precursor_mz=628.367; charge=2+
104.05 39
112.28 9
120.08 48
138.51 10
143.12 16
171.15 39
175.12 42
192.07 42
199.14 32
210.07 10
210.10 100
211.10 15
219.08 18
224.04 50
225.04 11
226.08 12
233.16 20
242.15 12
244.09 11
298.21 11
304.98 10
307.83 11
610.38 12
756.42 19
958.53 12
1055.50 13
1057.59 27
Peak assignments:
y1	175.12
y6	756.42
y8	958.53
y9	1057.59
b2	199.14
b3	298.21
a2	171.15
Top candidate: VVVTTPELLER
Match confidence: 0.90
Formula: C56H98N14O18
Monoisotopic mass: 1254.7184 Da
Explained intensity: 28%
Bond coverage: 4 of 10
Source protein: Acetyl-coenzyme A synthetase (acsA, P39062)
Protein positions: 149-159
Species: Bacillus subtilis
Precursor neutral mass: 1254.719 Da

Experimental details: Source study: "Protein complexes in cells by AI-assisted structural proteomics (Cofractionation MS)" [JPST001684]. Organism of origin: Bacillus subtilis subsp. subtilis str. 168. Experimental condition: strain: 168. Digestion of the proteins employed trypsin. Mass spectrometer used: Q Exactive.